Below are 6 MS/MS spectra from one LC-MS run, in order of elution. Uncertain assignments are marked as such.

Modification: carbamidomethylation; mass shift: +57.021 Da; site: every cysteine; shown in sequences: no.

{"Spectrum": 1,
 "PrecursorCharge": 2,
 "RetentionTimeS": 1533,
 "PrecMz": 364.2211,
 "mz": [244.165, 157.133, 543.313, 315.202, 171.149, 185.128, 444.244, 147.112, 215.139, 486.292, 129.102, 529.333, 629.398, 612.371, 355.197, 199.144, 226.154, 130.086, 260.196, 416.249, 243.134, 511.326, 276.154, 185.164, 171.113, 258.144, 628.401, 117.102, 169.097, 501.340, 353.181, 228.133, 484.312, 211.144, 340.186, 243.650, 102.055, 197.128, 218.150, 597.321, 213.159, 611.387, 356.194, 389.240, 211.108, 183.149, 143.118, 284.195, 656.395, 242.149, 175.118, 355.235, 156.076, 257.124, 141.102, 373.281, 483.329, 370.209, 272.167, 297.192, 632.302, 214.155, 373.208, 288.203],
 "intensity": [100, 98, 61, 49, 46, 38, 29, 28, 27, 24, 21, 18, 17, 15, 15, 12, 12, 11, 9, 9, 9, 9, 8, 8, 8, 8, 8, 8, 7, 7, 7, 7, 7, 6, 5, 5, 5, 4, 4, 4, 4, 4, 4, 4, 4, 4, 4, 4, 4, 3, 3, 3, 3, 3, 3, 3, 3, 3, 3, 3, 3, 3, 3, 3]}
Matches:
* ALVAEPK (confidence 0.99)
Protein match: Uncharacterized protein (AXG93_1881s1240, A0A176W5B2)
Fragment assignments: [(102.055, "Imm-E"), (129.102, "y1-18"), (130.086, "y1-17"), (143.118, "int VA-28"), (147.112, "y1"), (157.133, "a2"), (171.113, "int VA"), (185.128, "b2"), (185.164, "int LV-28"), (213.159, "int LV"), (226.154, "y2-18"), (244.165, "y2"), (284.195, "b3"), (355.197, "y3-18"), (355.235, "b4"), (373.208, "y3"), (444.244, "y4"), (543.313, "y5"), (656.395, "y6")]

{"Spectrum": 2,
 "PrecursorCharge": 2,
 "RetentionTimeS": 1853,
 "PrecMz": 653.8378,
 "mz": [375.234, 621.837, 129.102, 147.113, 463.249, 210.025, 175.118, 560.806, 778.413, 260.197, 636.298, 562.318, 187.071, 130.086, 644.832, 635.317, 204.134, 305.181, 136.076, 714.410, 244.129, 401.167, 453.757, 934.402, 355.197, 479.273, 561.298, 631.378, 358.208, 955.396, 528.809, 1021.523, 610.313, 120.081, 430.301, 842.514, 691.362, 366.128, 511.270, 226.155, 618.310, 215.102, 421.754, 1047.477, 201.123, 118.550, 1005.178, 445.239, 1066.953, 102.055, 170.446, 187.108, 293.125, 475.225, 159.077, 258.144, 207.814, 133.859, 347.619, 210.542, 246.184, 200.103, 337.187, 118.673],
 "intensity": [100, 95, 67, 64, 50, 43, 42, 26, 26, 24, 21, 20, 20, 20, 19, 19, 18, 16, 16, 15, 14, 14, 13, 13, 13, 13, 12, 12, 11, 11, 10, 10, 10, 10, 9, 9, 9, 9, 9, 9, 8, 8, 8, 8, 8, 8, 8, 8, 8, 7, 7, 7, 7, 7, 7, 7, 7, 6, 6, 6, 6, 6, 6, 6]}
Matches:
* ADVDKM[Oxidation]SNGLIK (confidence 0.99)
Protein match: Elongation factor G, chloroplastic (AXG93_4577s1040, A0A176W5Y1)
Fragment assignments: [(129.102, "y1-18"), (130.086, "y1-17"), (147.113, "y1"), (159.077, "a2"), (187.071, "b2"), (258.144, "a3"), (260.197, "y2"), (401.167, "b4"), (430.301, "y4"), (445.239, "y8-17(2+)"), (453.757, "y8(2+)"), (479.273, "y9-64(2+)"), (511.270, "y9(2+)"), (528.809, "y10-64(2+)"), (560.806, "y10(2+)"), (621.837, "precursor-64(2+)"), (631.378, "y6"), (644.832, "precursor-18(2+)"), (714.410, "y7-64"), (778.413, "y7"), (842.514, "y8-64"), (1047.477, "b10")]

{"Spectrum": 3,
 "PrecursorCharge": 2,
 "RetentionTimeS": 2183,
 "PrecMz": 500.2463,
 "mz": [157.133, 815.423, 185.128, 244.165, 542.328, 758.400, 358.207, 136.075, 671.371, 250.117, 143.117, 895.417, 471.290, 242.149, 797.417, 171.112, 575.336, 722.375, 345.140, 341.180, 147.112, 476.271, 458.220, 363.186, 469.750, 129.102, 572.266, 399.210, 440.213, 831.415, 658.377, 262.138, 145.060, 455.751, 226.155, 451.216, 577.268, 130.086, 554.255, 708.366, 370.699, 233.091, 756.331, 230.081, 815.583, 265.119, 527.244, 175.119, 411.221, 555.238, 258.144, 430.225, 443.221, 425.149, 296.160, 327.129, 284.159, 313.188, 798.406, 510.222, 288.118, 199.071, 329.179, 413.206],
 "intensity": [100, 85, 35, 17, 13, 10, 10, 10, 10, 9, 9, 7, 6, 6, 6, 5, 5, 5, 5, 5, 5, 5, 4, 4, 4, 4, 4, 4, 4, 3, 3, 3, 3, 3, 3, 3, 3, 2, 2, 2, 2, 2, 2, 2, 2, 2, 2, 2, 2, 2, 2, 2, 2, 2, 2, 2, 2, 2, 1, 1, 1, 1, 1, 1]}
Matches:
* NYM[Oxidation]VLTDK (confidence 0.90)
Protein match: Uncharacterized protein (AXG93_1865s1190, A0A176WI59)
Fragment assignments: [(129.102, "y1-18"), (130.086, "y1-17"), (136.075, "Imm-Y"), (147.112, "y1"), (250.117, "a2"), (262.138, "y2"), (363.186, "y3"), (411.221, "y7-64(2+)"), (425.149, "b3"), (443.221, "y7(2+)"), (476.271, "y4"), (575.336, "y5"), (658.377, "y6-64"), (722.375, "y6")]
Probably mixed in: ALGSEALNPK, 2+, precursor 500.28. Ions: b2 185.128, b3 242.149, y2 244.165, b4 329.179, y3 358.207, b5 458.220, y4 471.290, y5 542.328, y6 671.371, y7 758.400, y8 815.423

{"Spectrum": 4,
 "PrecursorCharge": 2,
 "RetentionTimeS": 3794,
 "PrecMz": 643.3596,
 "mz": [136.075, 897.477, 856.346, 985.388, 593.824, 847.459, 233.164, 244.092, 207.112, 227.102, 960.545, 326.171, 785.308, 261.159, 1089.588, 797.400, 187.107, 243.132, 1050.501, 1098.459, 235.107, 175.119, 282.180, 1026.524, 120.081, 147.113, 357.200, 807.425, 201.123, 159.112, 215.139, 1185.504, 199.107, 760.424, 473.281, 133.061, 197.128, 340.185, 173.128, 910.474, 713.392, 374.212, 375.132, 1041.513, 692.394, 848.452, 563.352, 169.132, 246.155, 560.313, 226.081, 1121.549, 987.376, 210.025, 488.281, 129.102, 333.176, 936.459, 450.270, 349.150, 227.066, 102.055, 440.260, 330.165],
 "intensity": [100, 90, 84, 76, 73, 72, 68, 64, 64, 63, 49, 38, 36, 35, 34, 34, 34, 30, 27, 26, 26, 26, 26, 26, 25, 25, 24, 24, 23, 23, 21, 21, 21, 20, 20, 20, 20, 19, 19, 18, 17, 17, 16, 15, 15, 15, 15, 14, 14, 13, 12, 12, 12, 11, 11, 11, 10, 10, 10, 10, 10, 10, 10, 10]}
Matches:
* VPEISTVNAISR (confidence 0.99)
Protein match: Peptidase M16 C-terminal domain-containing protein (Mp_7g09700, A0AAF6BXV2)
Fragment assignments: [(102.055, "Imm-E"), (169.132, "a2"), (175.119, "y1"), (197.128, "b2"), (326.171, "b3"), (560.313, "y5"), (593.824, "y11(2+)"), (760.424, "y7"), (847.459, "y8"), (960.545, "y9"), (1089.588, "y10")]
Probably mixed in: FIEPSPQAIER, 2+, precursor 643.84. Ions: b2 261.159, y4 488.281, y6 713.392, y8 897.477, y9 1026.524

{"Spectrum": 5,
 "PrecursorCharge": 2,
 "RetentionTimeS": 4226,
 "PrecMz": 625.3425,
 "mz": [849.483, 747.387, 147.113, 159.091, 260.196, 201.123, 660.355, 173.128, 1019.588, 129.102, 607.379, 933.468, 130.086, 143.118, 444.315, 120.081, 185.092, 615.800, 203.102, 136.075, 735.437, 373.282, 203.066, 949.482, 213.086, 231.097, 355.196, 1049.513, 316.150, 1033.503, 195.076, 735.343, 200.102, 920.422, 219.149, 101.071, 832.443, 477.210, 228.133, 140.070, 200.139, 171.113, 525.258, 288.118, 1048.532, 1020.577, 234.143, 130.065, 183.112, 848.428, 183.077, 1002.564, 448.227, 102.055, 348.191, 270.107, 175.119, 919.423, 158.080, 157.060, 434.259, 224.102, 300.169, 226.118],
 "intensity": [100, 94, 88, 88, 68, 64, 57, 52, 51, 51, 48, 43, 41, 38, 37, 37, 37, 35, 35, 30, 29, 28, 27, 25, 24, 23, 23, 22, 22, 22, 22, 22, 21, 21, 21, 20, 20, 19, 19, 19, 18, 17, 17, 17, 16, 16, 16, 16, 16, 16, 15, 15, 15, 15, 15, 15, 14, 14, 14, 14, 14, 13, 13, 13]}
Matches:
* ETGLNQYAILK (confidence 0.99)
Fragment assignments: [(101.071, "Imm-Q"), (102.055, "a1"), (129.102, "y1-18"), (130.086, "y1-17"), (136.075, "Imm-Y"), (147.113, "y1"), (203.102, "a2"), (213.086, "b2-18"), (231.097, "b2"), (260.196, "y2"), (270.107, "b3-18"), (288.118, "b3"), (348.191, "int YAI"), (373.282, "y3"), (444.315, "y4"), (477.210, "int NQYA"), (607.379, "y5"), (735.437, "y6"), (849.483, "y7"), (1002.564, "y9-17"), (1019.588, "y9")]

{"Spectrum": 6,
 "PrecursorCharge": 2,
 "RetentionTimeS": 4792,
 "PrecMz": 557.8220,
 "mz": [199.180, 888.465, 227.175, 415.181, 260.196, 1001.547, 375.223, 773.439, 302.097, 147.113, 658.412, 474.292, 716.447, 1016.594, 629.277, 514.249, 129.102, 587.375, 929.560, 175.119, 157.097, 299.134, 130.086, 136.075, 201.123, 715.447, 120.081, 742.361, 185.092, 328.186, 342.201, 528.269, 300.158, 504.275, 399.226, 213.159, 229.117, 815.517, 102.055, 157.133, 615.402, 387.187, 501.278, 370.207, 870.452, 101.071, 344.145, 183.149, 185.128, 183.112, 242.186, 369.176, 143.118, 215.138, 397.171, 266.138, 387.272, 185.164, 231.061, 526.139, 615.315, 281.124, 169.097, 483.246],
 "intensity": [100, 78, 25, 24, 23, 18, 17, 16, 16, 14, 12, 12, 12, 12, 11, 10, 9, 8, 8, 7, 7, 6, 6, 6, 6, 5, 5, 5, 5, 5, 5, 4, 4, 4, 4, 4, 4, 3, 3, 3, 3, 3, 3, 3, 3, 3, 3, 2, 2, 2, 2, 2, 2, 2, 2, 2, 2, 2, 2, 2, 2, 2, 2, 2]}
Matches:
* LIDDALVDLK (confidence 0.70)
* LLDDALVDIK (confidence 0.30)
Mass alone cannot separate the I and L versions.
Fragment assignments (best match): [(129.102, "y1-18"), (130.086, "y1-17"), (147.113, "y1"), (157.133, "int AL-28"), (185.128, "int AL"), (185.164, "int LV-28"), (199.180, "a2"), (201.123, "int ID-28"), (213.159, "int LV"), (227.175, "b2"), (229.117, "int ID"), (231.061, "int DD"), (242.186, "y2-18"), (260.196, "y2"), (300.158, "int DAL"), (302.097, "int DDA"), (328.186, "int LVD"), (342.201, "b3"), (344.145, "int IDD"), (375.223, "y3"), (399.226, "int DALV"), (415.181, "int IDDA"), (474.292, "y4"), (501.278, "y9(2+)"), (528.269, "b5"), (587.375, "y5"), (658.412, "y6"), (773.439, "y7"), (870.452, "y8-18"), (888.465, "y8"), (1001.547, "y9")]

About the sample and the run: The sample was sourced from Marchantia polymorpha. Experimental condition: run type: fraction series; material: thallus with rhizoids; pooled conditions: Tak-1, Tak-2, Mpfer-1, Mpmri-1; extract: strong cation exchange fractionation; fraction: SCX fraction 5. Proteolysis was carried out with trypsin. Spectra from Q Exactive Plus, fragmentation method HCD.